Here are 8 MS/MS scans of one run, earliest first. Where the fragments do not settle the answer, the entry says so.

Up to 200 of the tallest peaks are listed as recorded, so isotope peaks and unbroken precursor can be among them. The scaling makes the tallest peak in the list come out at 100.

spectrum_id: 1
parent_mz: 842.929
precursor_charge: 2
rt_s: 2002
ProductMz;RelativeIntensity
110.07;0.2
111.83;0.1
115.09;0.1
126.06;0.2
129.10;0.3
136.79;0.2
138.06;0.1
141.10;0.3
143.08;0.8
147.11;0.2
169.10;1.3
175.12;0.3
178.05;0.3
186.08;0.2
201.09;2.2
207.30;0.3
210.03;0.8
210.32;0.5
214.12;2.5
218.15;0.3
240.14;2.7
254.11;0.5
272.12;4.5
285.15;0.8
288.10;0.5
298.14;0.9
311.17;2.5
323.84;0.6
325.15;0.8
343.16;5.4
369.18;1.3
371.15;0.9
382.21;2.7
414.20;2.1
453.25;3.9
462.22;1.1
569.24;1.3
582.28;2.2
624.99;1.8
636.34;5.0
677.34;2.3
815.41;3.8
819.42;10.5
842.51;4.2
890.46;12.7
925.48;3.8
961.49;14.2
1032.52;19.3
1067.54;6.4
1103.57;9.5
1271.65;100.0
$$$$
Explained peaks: 115.09 a2; 129.10 y1-H2O; 141.10 AP-CO internal; 143.08 b2; 147.11 y1; 169.10 AP internal; 201.09 AE internal; 214.12 b3; 218.15 y2; 240.14 APA internal; 254.11 AAE-H2O internal; 272.12 AAE internal; 285.15 AAAA internal; 298.14 EAP internal; 311.17 APAA internal; 325.15 b4-H2O; 343.16 b4; 369.18 AEAP internal; 382.21 PAAAA internal; 414.20 b5; 453.25 PAAAAA internal; 462.22 y4; 582.28 b7; 636.34 y14^2; 677.34 y6; 819.42 y8; 890.46 y9; 961.49 y10; 1032.52 y11; 1103.57 y12; 1271.65 y14
Candidates, best first:
1. AAAEAPAAAAAAASKDEAK (prob. 0.99)
Modified residues: none

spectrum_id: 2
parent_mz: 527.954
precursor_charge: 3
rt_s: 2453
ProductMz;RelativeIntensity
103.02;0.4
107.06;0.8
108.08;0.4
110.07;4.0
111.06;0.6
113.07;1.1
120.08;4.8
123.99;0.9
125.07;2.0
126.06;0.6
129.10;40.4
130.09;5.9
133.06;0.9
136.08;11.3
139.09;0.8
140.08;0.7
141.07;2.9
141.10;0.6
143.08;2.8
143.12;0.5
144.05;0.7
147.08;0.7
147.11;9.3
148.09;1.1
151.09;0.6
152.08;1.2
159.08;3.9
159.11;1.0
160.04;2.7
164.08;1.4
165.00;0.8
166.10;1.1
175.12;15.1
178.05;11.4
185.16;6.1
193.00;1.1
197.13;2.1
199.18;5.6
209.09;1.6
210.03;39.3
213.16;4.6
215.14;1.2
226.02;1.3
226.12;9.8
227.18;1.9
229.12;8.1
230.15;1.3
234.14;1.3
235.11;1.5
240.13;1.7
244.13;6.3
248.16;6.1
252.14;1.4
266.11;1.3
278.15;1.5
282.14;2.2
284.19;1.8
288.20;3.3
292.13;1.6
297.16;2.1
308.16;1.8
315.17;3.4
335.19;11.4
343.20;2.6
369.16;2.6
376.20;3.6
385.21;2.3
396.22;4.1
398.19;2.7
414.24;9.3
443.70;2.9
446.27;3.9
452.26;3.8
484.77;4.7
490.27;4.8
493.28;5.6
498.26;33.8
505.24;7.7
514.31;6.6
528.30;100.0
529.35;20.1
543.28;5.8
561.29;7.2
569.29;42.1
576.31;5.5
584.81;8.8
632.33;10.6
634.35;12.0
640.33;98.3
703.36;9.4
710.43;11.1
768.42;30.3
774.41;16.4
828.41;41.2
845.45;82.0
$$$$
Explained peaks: 129.10 y1-H2O; 130.09 y1-NH3; 136.08 imm(Y); 143.08 AA internal; 147.11 y1; 159.08 a2; 229.12 VE internal; 230.15 y2-H2O; 235.11 AY internal; 244.13 DK internal; 248.16 y2; 297.16 b3-H2O; 315.17 b3; 335.19 y3; 343.20 DKV internal; 396.22 b4-H2O; 414.24 b4; 484.77 y9^2; 498.26 y4; 543.28 b5; 569.29 y5; 584.81 y11^2; 634.35 y12^2; 640.33 y6
Candidates, best first:
1. ADKVEASLKAAYSTK (prob. 0.99)
Modified residues: none

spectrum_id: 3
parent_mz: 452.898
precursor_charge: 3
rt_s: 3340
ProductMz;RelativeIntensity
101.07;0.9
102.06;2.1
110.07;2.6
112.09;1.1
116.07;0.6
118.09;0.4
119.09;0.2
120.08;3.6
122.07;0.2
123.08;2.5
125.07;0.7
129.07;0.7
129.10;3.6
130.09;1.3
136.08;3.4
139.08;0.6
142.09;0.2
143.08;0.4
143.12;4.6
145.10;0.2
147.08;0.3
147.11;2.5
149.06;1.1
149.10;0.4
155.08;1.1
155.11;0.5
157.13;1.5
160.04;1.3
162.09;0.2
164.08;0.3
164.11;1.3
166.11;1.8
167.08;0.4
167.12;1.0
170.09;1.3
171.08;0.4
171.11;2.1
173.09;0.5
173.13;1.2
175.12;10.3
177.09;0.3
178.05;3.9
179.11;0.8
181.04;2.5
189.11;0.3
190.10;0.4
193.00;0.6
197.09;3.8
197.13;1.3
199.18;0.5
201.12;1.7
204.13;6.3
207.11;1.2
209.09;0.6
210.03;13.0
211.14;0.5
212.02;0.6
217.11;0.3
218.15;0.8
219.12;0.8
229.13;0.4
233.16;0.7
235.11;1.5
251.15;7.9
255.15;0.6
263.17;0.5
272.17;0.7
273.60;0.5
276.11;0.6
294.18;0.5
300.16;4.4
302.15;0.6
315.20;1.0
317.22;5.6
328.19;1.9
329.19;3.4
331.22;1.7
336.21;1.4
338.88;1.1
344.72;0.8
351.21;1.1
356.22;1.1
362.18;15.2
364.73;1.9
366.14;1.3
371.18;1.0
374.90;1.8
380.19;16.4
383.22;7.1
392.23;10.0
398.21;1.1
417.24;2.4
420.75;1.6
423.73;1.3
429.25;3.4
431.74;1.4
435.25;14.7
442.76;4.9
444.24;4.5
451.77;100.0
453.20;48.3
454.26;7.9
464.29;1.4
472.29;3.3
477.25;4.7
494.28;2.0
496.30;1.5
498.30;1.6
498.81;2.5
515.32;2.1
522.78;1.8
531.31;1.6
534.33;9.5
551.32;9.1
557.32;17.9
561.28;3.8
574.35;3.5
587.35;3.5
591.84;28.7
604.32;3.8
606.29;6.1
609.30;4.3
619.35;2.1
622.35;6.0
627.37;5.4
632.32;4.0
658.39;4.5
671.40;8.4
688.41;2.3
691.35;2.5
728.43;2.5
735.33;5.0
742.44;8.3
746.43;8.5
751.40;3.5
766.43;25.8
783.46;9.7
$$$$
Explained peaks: 102.06 imm(E); 110.07 imm(H); 120.08 imm(F); 129.10 y1-H2O; 130.09 y1-NH3; 147.11 y1; 204.13 y2; 251.15 b2; 317.22 y3; 362.18 b3-H2O; 380.19 b3; 464.29 y4; 477.25 b4; 551.32 y5; 606.29 b5; 622.35 y6; 735.33 b6; 751.40 y7
Candidates, best first:
1. HLEPEEASFIGK (prob. 0.99)
Modified residues: none

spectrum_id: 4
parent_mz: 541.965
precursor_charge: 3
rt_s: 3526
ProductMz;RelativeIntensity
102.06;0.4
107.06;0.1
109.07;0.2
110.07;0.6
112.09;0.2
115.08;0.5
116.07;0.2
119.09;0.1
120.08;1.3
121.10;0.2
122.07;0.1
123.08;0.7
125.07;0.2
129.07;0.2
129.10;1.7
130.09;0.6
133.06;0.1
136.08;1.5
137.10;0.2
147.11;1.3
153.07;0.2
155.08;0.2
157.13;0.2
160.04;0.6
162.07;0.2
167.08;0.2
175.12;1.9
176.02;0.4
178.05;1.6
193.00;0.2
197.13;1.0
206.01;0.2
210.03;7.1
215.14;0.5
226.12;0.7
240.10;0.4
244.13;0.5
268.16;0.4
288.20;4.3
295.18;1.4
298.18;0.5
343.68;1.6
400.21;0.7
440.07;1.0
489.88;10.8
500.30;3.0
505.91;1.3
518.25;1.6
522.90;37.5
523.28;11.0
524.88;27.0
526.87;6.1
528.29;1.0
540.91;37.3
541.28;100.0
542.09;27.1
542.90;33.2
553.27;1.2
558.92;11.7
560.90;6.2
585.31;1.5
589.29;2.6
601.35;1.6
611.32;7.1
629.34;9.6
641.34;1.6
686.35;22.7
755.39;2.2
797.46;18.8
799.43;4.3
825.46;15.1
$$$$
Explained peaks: 112.09 imm(R-NH3); 175.12 y1; 288.20 y2; 298.18 TPV internal; 343.68 y6^2; 400.21 y7^2; 518.25 y4; 528.29 b5; 589.29 y5; 611.32 b12^2; 629.34 b6; 686.35 y6; 797.46 a8; 799.43 y7; 825.46 b8
Candidates, best first:
1. RTVNGTPVLPADDLR (prob. 0.99)
Modified residues: none

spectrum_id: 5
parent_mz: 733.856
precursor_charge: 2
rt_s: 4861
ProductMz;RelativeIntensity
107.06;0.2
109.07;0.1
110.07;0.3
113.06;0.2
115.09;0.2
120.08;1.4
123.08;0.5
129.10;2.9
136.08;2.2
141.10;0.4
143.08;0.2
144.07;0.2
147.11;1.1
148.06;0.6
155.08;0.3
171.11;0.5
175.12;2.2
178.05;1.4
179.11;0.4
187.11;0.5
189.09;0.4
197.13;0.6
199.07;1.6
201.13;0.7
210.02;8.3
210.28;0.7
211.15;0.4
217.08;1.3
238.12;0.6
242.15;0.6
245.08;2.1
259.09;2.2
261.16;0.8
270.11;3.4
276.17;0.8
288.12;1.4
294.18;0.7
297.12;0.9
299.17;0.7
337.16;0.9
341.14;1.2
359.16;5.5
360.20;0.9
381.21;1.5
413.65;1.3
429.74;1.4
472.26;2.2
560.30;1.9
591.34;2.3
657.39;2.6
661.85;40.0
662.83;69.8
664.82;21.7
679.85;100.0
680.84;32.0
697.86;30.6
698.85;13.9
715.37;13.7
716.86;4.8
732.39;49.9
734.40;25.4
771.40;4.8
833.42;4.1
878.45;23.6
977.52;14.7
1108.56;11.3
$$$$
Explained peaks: 175.12 y1; 189.09 a2; 199.07 b2-H2O; 217.08 b2; 270.11 b3-H2O; 276.17 y2; 288.12 b3; 341.14 b4-H2O; 359.16 b4; 878.45 y8; 977.52 y9; 1108.56 y10
Candidates, best first:
1. DTAAMVTDTIATTR (prob. 0.90)
Modified residues: none

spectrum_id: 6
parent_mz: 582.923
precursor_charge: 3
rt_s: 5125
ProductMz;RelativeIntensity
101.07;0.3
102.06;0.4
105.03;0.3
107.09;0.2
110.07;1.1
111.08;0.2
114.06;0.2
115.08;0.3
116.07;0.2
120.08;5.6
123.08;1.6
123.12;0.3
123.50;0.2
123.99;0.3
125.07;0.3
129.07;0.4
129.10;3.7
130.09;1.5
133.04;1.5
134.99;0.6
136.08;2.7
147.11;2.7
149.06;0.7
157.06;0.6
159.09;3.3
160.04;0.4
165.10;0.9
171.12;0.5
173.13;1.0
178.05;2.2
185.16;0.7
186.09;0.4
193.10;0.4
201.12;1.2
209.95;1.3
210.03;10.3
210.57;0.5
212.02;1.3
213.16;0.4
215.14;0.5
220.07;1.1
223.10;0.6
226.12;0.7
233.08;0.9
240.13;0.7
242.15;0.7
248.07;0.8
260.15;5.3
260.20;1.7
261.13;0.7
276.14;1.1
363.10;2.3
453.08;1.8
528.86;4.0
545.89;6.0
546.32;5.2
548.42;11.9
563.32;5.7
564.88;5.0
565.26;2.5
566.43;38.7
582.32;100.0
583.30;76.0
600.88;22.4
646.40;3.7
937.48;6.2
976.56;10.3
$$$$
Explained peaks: 102.06 imm(E); 120.08 imm(F); 129.10 y1-H2O; 130.09 y1-NH3; 133.04 a1; 136.08 imm(Y); 147.11 y1; 159.09 imm(W); 220.07 a2; 248.07 b2; 260.20 y2; 363.10 b3; 937.48 y7
Candidates, best first:
1. C(+57.02)SDFWNNYERDIK (prob. 0.90)
Modified residues: carbamidomethylation on C1

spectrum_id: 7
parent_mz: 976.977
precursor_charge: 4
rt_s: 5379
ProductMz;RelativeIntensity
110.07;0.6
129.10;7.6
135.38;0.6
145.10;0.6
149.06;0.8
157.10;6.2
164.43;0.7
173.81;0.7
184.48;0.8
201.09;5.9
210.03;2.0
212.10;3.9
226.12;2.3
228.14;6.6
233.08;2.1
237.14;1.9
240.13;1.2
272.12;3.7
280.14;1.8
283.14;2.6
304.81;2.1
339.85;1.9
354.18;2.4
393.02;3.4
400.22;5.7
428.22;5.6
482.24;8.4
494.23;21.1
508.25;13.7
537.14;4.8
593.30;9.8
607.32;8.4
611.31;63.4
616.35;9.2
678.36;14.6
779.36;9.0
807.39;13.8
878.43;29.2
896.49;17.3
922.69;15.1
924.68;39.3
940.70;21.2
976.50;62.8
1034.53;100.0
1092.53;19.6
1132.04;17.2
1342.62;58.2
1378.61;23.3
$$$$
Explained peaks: 110.07 imm(H); 129.10 a2; 157.10 b2; 212.10 GGP internal; 226.12 PAG internal; 228.14 b3; 272.12 AEA internal; 280.14 AAH internal; 283.14 QPG internal; 400.22 y4; 428.22 b5; 482.24 PQQQ internal; 494.23 PGGPNA internal; 611.31 y7; 779.36 y21^3; 1034.53 b11; 1092.53 y11
Candidates, best first:
1. GVAEAVEAAHVPAGGPVGFETHESEQQKPQQQPGGPNAV (prob. 0.60)

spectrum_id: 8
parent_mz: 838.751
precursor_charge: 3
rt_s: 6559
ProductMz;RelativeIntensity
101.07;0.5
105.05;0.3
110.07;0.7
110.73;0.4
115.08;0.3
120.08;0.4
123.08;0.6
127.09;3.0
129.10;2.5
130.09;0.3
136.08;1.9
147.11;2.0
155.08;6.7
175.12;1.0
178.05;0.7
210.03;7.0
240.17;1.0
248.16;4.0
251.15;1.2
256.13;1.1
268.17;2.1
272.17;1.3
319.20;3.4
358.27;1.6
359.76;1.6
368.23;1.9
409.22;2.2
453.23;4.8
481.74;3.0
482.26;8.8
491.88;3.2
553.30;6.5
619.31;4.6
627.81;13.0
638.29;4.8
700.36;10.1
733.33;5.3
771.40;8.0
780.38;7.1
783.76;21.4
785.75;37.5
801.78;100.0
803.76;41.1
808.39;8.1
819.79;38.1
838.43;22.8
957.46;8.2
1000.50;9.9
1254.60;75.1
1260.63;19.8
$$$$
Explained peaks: 101.07 imm(Q); 110.07 imm(H); 120.08 imm(F); 127.09 a2; 129.10 y1-H2O; 130.09 y1-NH3; 136.08 imm(Y); 147.11 y1; 155.08 b2; 240.17 a3; 248.16 y2; 256.13 PGT internal; 268.17 b3; 319.20 y3; 481.74 b9^2; 482.26 y4; 553.30 y5; 627.81 y12^2; 700.36 y6; 771.40 y7; 1254.60 y12; 1260.63 b12
Candidates, best first:
1. GPLQNLSDHLANPGTNNAFAYATK (prob. 0.90)
Modified residues: none

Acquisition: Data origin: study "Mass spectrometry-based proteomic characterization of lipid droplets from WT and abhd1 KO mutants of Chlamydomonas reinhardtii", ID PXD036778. Species sampled: Chlamydomonas reinhardtii. Lipid droplets isolated by sucrose gradient flotation from French-press lysed N-starved cells, detergent and salt washed, trypsin digested, nanoLC-MS/MS on Q Exactive HF, label-free. Experimental condition: material: isolated lipid droplets; treatment: nitrogen starvation; genotype: wild type. Digestion protease: trypsin. Measurements were performed with Q Exactive HF as the instrument.